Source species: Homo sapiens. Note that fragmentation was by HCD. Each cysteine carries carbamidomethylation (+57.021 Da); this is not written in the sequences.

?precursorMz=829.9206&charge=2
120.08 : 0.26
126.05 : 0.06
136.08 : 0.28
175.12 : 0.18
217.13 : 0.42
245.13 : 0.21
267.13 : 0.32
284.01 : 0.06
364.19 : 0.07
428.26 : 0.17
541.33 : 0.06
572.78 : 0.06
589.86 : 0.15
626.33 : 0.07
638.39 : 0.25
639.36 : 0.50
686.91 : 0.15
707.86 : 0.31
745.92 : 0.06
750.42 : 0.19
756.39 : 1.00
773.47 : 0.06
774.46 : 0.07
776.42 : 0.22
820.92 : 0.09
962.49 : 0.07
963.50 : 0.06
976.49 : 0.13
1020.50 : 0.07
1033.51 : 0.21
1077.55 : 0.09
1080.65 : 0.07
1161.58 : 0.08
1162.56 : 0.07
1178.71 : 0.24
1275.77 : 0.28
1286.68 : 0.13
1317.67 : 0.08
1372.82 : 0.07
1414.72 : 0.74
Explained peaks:
120.08	Imm-F
175.12	y1
217.13	a2
245.13	b2
428.26	y4
572.78	y11-NH3++
626.33	b6
639.36	y6
707.86	y14++
756.39	y15++
776.42	y7
820.92	precursor-H2O++
976.49	y9
1020.50	b10
1033.51	y10
1161.58	y11
1317.67	y13
1414.72	y14
Peptide matches: {"FPPGVQGAEHPNPGVR": 0.99}
PTMs: none | Formula: C74H111N23O21 | Monoisotopic mass: 1657.8325 Da | Matched intensity: 63% | Order not fixed by the main ion series: G4-V5, A8-E9, P11-N12, P13-V15